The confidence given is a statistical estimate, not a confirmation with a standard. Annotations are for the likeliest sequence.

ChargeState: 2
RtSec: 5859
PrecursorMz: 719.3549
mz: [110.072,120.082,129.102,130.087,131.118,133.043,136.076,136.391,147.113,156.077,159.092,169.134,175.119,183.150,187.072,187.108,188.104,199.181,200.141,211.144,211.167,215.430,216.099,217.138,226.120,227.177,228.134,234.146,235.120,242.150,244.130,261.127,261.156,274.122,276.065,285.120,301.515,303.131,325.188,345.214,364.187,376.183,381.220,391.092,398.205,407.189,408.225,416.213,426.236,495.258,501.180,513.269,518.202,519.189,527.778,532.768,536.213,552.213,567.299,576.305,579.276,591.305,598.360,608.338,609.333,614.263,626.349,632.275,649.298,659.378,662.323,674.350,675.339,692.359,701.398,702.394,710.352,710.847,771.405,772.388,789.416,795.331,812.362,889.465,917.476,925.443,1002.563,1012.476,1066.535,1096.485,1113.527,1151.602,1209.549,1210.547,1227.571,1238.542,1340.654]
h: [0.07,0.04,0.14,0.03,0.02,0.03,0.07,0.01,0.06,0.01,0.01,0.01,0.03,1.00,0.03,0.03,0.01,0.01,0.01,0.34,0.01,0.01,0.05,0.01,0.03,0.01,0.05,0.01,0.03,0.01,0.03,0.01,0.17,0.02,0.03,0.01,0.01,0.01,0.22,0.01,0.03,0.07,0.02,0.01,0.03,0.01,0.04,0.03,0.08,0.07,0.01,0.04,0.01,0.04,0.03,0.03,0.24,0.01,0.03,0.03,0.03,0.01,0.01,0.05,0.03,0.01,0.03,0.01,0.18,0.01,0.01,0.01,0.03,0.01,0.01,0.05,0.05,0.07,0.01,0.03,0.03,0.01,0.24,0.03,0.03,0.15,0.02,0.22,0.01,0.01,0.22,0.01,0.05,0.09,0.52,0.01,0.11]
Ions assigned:
- 129.102: y1-H2O
- 130.087: y1-NH3
- 133.043: C(cam) immonium
- 136.076: Y immonium
- 147.113: y1
- 183.150: a2
- 188.104: int NT-CO
- 200.141: int IN-CO
- 211.144: b2
- 216.099: int NT
- 228.134: int IN
- 244.130: y2-NH3
- 261.156: y2
- 274.122: int LC[Carbamidomethyl]
- 276.065: int C[Carbamidomethyl]D
- 285.120: int NTS-H2O
- 303.131: int NTS
- 325.188: b3
- 364.187: int SLY
- 376.183: y3
- 408.225: b4-H2O
- 416.213: int INTS
- 426.236: b4
- 495.258: b5-H2O
- 513.269: b5
- 518.202: y4-H2O
- 519.189: y4-NH3
- 536.213: y4
- 552.213: int YLC[Carbamidomethyl]D
- 598.360: a6
- 608.338: b6-H2O
- 626.349: b6
- 632.275: y5-NH3
- 649.298: y5
- 662.323: y11-NH3(2+)
- 710.352: prec-H2O(2+)
- 710.847: prec-NH3(2+)
- 771.405: b7-H2O
- 772.388: b7-NH3
- 789.416: b7
- 795.331: y6-NH3
- 812.362: y6
- 925.443: y7
- 1012.476: y8
- 1113.527: y9
- 1209.549: y10-H2O
- 1210.547: y10-NH3
- 1227.571: y10
- 1340.654: y11
Peptide call: PINTSLYLC[Carbamidomethyl]DNK - fairly confident, 90%
PTMs: carbamidomethylation on C9; Chemical formula: C62H100N16O21S; Error: -1.2 ppm; Intensity explained: 83%; Cleavages seen: 11 of 11

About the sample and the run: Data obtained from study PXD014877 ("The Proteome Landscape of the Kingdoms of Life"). The sample: organism: Gallus gallus; fraction: high-pH fraction 7. Proteolytic enzyme: trypsin. Measured on Q Exactive (HCD).